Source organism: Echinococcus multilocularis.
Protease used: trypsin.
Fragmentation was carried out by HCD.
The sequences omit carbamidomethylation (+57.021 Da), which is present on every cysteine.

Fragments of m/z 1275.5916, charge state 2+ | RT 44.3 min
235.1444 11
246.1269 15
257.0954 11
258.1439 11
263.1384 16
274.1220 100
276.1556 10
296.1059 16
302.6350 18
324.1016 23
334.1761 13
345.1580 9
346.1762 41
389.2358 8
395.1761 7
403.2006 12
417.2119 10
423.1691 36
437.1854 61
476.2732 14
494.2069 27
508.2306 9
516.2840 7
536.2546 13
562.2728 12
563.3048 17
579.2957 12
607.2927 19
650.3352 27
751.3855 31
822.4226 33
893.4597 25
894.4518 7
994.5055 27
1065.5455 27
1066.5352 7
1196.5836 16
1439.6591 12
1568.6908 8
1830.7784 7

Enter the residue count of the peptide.
23 residues in total.

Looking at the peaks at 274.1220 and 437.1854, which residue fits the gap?
Measured gap 163.0634 versus residue mass 163.0633: a match to tyrosine (Y).

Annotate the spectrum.
276.1556 [y2]; 389.2358 [y3]; 476.2732 [y4]; 563.3048 [y5]; 650.3352 [y6]; 751.3855 [y7]; 822.4226 [y8]; 893.4597 [y9]; 994.5055 [y10]; 1065.5455 [y11]; 1196.5836 [y12]; 1439.6591 [y14]; 274.1220 [b2]; 437.1854 [b3]; 536.2546 [b4]; 607.2927 [b5]; 258.1439 [y2-H2O]; 246.1269 [a2]; 579.2957 [a5]; 235.1444 [int. YV-CO]; 263.1384 [int. YV]; 296.1059 [int. CY-CO]; 324.1016 [int. CY]; 334.1761 [int. YVA]; 423.1691 [int. CYV]; 494.2069 [int. CYVA]

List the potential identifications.
LCYVALDFENEMATAATSSSLEK
Match confidence: confident, 99%

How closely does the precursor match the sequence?
The calculated m/z is 1275.5906, so the error is +0.8 ppm.

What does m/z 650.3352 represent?
m/z 650.3352 = y6; the last 6 residues (SSSLEK), charge 1+.